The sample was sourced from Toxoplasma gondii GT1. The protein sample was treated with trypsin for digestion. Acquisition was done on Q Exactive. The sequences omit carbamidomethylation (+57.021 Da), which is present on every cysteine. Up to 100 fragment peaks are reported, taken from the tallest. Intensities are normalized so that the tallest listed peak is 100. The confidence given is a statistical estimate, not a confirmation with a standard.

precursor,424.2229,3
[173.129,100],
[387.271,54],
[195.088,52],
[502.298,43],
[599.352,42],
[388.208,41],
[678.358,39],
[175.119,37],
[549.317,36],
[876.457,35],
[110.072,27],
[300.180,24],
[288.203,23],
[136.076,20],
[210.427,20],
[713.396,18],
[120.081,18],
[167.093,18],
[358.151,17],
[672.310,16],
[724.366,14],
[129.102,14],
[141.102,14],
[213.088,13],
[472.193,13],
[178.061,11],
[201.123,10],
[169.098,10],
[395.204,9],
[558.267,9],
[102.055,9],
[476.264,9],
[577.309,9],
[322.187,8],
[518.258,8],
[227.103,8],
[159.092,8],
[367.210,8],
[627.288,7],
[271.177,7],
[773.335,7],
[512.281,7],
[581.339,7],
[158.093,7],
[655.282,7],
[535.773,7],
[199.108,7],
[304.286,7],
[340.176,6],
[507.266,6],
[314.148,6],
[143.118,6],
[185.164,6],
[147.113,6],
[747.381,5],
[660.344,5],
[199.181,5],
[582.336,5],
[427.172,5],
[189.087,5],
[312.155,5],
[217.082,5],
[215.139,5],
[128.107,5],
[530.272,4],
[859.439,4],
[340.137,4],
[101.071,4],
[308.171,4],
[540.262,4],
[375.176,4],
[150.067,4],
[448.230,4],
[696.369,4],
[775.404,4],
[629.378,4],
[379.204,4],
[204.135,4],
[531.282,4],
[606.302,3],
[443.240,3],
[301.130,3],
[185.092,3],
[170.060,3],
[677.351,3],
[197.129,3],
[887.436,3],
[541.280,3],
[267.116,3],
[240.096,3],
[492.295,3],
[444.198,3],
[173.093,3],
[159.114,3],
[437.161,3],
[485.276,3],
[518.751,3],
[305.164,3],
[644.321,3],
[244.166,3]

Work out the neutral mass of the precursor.
Using (m/z − 1.00728) × 3, the mass is 1269.647 Da.

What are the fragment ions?
y1 +R: 175.119
y2 +I: 288.203
y3 +V: 387.271
y4 +D: 502.298
y5 +P: 599.352
y5²⁺: 300.180
y6 +N: 713.396
y7 +Y: 876.457
y8²⁺ +H: 507.266
y9²⁺ +G: 535.773
b2 +SL: 201.123
b4 +GH: 395.204
b5 +Y: 558.267
b6 +N: 672.310
y1-NH3: 158.093
y2-NH3: 271.177
y4-NH3: 485.276
y5-H2O: 581.339
y6-NH3: 696.369
y7-NH3: 859.439
b6-NH3: 655.282
a2: 173.129
a4: 367.210
a5: 530.272
int. GH-CO: 167.093
int. PD-CO: 185.092
int. GH: 195.088
int. PD: 213.088
int. HY: 301.130
int. LGH: 308.171
int. PDV: 312.155
int. GHY: 358.151
int. GHYN: 472.193
immonium H: 110.072
immonium Y: 136.076

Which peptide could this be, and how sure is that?
SLGHYNPDVIR, 0.99

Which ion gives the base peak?
m/z 173.129, ion a2, the first 2 residues (SL), charge 1+, minus CO.

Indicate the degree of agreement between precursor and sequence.
Theoretical m/z 424.2228; mass error +0.2 ppm.

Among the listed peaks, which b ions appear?
b2, b4, b5 and b6.